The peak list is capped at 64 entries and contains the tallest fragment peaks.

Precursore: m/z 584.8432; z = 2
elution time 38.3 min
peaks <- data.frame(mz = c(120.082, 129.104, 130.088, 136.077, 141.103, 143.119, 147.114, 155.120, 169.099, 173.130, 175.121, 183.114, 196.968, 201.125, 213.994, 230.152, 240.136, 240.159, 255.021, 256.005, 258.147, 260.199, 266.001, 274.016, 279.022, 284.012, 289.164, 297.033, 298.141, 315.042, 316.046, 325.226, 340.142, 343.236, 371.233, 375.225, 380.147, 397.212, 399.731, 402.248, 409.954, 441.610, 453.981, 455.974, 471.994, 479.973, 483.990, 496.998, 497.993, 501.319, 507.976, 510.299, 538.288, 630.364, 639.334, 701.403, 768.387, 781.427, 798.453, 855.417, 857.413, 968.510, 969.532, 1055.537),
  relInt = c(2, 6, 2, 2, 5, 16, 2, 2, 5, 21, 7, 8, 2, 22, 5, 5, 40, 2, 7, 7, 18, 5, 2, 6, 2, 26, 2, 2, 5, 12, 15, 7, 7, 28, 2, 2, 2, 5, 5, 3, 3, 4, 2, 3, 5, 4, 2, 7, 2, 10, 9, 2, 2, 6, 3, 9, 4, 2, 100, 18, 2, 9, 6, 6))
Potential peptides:
* LSGIPAEVINR (secure, 99%)
PTMs: none
Molecular formula: C51H89N15O16
Backbone bonds with an ion: 9 of 10
Species: Homo sapiens
Precursor neutral mass: 1167.672 Da
Residues whose order the peaks leave open: L1-S2
Fragment annotation:
- 141.103: internal-PA-CO
- 169.099: internal-PA
- 173.130: a2+
- 175.121: y1+
- 183.114: b2-H2O+
- 201.125: b2+
- 230.152: a3+
- 240.136: b3-H2O+
- 258.147: b3+
- 289.164: y2+
- 298.141: internal-PAE
- 343.236: a4+
- 371.233: b4+
- 397.212: internal-PAEV
- 399.731: y7++
- 402.248: y3+
- 501.319: y4+
- 510.299: internal-PAEVI
- 630.364: y5+
- 701.403: y6+
- 781.427: y7-NH3+
- 798.453: y7+

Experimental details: The sample was obtained from Homo sapiens. The technique used to fragment the peptides was HCD.